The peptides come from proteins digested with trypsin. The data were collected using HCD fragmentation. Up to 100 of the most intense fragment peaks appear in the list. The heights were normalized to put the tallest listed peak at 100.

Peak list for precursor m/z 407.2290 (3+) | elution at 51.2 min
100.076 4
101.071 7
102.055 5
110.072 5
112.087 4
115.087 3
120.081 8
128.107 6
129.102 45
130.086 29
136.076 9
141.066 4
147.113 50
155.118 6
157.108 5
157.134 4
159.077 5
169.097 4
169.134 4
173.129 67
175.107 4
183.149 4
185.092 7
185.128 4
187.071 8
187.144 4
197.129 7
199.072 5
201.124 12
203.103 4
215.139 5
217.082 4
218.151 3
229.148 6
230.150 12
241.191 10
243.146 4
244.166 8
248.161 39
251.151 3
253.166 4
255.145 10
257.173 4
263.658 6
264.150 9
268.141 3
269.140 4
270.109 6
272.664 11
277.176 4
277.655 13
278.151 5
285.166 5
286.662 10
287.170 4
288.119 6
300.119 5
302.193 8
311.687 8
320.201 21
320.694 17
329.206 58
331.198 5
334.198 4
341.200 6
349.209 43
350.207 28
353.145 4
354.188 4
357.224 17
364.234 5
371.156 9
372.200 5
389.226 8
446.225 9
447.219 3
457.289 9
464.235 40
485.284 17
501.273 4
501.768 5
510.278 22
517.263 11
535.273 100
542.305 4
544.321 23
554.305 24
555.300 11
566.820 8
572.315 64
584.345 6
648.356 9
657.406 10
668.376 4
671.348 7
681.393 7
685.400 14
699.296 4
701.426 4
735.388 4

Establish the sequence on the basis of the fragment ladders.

Neutral precursor mass: 1218.665 Da, from m/z 407.2290 at charge 3+.

The y ions, taken from the C-terminus, build up from water plus a proton (19.018):
y1 147.113: +128.095 = K
y2 248.161: +101.048 = T
y3 349.209: +101.048 = T
y4 464.235: +115.026 = D
y5 535.273: +71.038 = A
y6 648.356: +113.083 = L/I
y7 735.388: +87.032 = S
Interval from the last y ion to the full peptide (MH+): 484.28 = a gap that this step does not resolve

Stepping through the b ions from the N-terminus, beginning from a proton (1.007):
b2 201.124: +200.117 = a gap consistent with L/I + S, or T + V
b3 357.224: +156.100 = R
b4 485.284: +128.060 = Q
b5 572.315: +87.031 = S
b6 685.400: +113.085 = L/I

Combined: <200.117>RQSLADTTK. These steps give only the mass of each gap. Read L as L or I.

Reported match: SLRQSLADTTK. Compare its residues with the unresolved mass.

- SL: calculated 200.116, observed 200.117
Peptide mass: 1218.657 Da (calculated).

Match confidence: fairly high, 90%
Fragment assignments:
ion	m/z
y5	535.273
a2	173.129
b5	572.315
y1	147.113
y1-H2O	129.102
y3	349.209
y4	464.235
y2	248.161
y1-NH3	130.086
b5-H2O	554.305
a5	544.321
y9++	510.278
b4	485.284
b3	357.224
b6	685.400
b5-H2O++	277.655
b2	201.124
y2-H2O	230.150
y5-H2O	517.263
a6	657.406
b5++	286.662
y4-H2O	446.225
y6	648.356
a4	457.289
AD internal	187.071
y10++	566.820
Imm-Q	101.071
TT-H2O internal	185.092
ADT internal	288.119
ADT-H2O internal	270.109
y3-H2O	331.198
AD-CO internal	159.077
b5-NH3++	278.151
RQ internal	285.166
DT-H2O internal	199.072
RQS internal	372.200
y9-NH3++	501.768
b6-H2O++	334.198
b4++	243.146
LA-CO internal	157.134
y9-H2O++	501.273
b6-NH3	668.376
RQ-CO internal	257.173
y3++	175.107
LA internal	185.128
y7	735.388
TT internal	203.103
RQS-H2O internal	354.188
DT internal	217.082
Imm-R-NH3	112.087
y5++	268.141